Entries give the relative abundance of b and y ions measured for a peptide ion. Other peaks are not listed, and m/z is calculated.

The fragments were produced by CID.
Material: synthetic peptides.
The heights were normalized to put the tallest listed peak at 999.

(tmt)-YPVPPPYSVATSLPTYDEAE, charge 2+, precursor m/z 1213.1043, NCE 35
[393.2336,50] b1
[463.1671,20] y4
[490.2863,20] b2
[589.3547,569] b3
[626.2304,10] y5
[727.2781,30] y6
[783.4603,10] b5
[824.3309,999] y7
[937.4149,460] y8
[1024.4469,120] y9
[1043.5763,40] b7
[1125.4946,140] y10
[1130.6084,80] b8
[1196.5317,100] y11
[1229.6768,130] b9
[1295.6001,30] y12
[1300.7139,140] b10
[1382.6322,30] y13
[1401.7616,160] b11
[1488.7936,390] b12
[1601.8777,819] b13
[1799.9781,10] b15
[1836.8538,450] y17
[1963.0414,30] b16

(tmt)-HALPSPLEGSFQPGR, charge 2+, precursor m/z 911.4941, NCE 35
[329.1932,30] y3
[367.2291,150] b1
[438.2662,310] b2
[439.2118,50] y8 2+
[473.2896,20] b7 2+
[544.2802,10] y10 2+
[551.3503,350] b3
[604.3202,20] y5
[648.4031,10] b4
[691.3522,10] y6
[735.4351,50] b5
[747.4011,10] b12 2+
[748.3737,160] y7
[824.4382,20] b14 2+
[832.4879,20] b6
[877.4163,20] y8
[945.5719,20] b7
[1074.6145,80] b8
[1087.5531,100] y10
[1174.5851,50] y11
[1271.6378,999] y12
[1365.7365,10] b11
[1384.7219,190] y13
[1455.7590,190] y14
[1493.7950,70] b12
[1647.8693,20] b14

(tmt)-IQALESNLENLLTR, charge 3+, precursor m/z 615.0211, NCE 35
[175.1190,21] y1
[276.1666,319] y2
[343.2543,21] b1
[389.2507,223] y3
[429.7558,43] y7 2+
[471.3128,53] b2
[486.7773,32] y8 2+
[502.3347,85] y4
[530.2933,74] y9 2+
[542.3500,170] b3
[594.8146,43] y10 2+
[616.3777,11] y5
[655.4340,181] b4
[745.4203,521] y6
[784.4766,999] b5
[858.5043,96] y7
[871.5087,43] b6
[972.5472,32] y8
[985.5516,106] b7
[1059.5793,32] y9
[1098.6356,11] b8

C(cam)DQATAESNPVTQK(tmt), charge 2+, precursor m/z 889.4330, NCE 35
[276.0649,10] b2
[376.2757,260] y1
[404.1234,60] b3
[475.1606,60] b4
[504.3343,120] y2
[566.3140,10] y8 2+
[576.2083,60] b5
[601.8326,30] y9 2+
[605.3820,320] y3
[647.2454,100] b6
[652.3564,40] y10 2+
[687.8749,30] y11 2+
[704.4504,50] y4
[751.9042,100] y12 2+
[776.2880,310] b7
[801.5032,999] y5
[809.4177,30] y13 2+
[863.3199,210] b8
[915.5461,360] y6
[977.3629,190] b9
[1002.5781,519] y7
[1074.4156,20] b10
[1131.6207,330] y8
[1173.4841,80] b11
[1202.6578,220] y9
[1274.5317,40] b12
[1303.7056,160] y10
[1374.7427,60] y11
[1402.5903,90] b13

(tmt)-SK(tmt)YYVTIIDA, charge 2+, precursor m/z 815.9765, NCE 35
[550.3312,130] b5 2+
[600.8551,569] b6 2+
[657.3971,699] b7 2+
[657.8790,20] y9 2+
[713.9391,519] b8 2+
[771.4526,999] b9 2+
[837.5234,10] b3
[1000.5868,30] b4
[1099.6552,60] b5
[1200.7029,30] b6
[1313.7870,30] b7

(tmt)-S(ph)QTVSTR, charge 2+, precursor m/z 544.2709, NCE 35
[175.1190,360] y1
[276.1666,210] y2
[282.1610,10] y5 2+
[346.1903,160] y6 2+
[363.1987,999] y3
[397.1686,350] b1
[462.2671,549] y4
[525.2272,130] b2
[563.3148,220] y5
[626.2748,50] b3
[691.3734,549] y6
[725.3433,200] b4
[812.3752,50] b5
[913.4230,130] b6